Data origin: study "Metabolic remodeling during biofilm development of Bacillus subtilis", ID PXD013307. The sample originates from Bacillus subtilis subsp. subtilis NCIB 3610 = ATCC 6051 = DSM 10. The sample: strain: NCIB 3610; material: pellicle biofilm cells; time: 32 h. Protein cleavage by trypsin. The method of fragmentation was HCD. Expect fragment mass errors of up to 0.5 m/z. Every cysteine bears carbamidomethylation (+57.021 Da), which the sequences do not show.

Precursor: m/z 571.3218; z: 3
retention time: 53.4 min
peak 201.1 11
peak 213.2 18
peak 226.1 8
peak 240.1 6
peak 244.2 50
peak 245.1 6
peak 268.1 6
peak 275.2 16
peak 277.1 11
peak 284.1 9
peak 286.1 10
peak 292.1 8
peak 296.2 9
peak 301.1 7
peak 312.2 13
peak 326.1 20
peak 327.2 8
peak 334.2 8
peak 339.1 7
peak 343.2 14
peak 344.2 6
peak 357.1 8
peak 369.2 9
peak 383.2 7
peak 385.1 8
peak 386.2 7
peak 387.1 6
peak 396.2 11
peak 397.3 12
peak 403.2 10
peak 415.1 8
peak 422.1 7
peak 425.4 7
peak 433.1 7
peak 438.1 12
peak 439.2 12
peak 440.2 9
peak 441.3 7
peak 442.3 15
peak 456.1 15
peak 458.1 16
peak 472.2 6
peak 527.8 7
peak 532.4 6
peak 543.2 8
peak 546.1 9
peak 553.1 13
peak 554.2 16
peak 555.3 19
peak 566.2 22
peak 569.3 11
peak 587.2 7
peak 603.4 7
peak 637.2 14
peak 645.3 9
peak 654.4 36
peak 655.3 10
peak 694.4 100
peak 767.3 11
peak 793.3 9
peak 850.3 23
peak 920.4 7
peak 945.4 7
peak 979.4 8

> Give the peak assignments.
244.2 = y2 +PK, 343.2 = y3 +V, 442.3 = y4 +V, 555.3 = y5 +L, 654.4 = y6 +V, 767.3 = y7 +I, 433.1 = b4, 546.1 = b5 +L, 645.3 = b6 +V, 945.4 = b9 +GNE, 226.1 = y2-H2O, 326.1 = y3-NH3, 286.1 = b3-H2O, 415.1 = b4-H2O, 655.3 = y6 isotope

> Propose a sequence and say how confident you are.
DSTELVGNEIVLVVPK 99%

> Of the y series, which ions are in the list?
y2, y3, y4, y5, y6 and y7.

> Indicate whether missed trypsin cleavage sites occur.
No site was missed.